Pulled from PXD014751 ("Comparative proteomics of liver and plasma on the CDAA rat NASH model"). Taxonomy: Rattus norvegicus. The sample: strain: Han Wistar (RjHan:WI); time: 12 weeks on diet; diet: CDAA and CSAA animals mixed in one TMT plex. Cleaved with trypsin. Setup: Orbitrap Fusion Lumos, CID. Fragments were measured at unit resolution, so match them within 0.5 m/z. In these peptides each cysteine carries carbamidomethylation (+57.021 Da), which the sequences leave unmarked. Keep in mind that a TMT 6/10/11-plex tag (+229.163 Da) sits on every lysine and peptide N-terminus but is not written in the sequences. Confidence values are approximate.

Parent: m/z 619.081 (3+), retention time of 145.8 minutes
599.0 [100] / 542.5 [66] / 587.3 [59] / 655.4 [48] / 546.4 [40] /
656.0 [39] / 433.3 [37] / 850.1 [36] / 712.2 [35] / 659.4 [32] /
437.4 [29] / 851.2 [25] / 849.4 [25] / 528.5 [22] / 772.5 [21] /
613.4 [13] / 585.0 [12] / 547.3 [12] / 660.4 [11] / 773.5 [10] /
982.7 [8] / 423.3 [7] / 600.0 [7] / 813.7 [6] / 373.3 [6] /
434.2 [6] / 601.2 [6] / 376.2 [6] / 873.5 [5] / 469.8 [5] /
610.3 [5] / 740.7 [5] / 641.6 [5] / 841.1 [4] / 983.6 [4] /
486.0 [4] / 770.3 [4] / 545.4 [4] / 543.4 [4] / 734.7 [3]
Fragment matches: 599.0 -> b7++; 542.5 -> b6++; 655.4 -> b8++; 546.4 -> y3+; 433.3 -> y2+; 712.2 -> b9++; 659.4 -> y4+; 437.4 -> b4++; 772.5 -> y5+; 613.4 -> p-H2O+++; 547.3 -> y3+ isotope; 660.4 -> y4+ isotope; 773.5 -> y5+ isotope; 982.7 -> y7+; 373.3 -> b3++; 434.2 -> y2+ isotope; 376.2 -> y1+; 873.5 -> b4+; 740.7 -> b10++; 983.6 -> y7+ isotope; 486.0 -> b5++; 734.7 -> y9++
Suggested sequence: SAKQPLLIIGK
Probability correct: 99%
Mods: only the fixed ones
Formula: C78[13C]12H158N17[15N]3O20
Theoretical neutral mass: 1854.2275 Da
Intensity explained: 65%
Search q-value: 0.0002
Protein: 2-hydroxyacyl-CoA lyase 1 (Hacl1, Q8CHM7)
Location: 215-225
Species: Rattus norvegicus
Order not shown by the fragments: S1-A2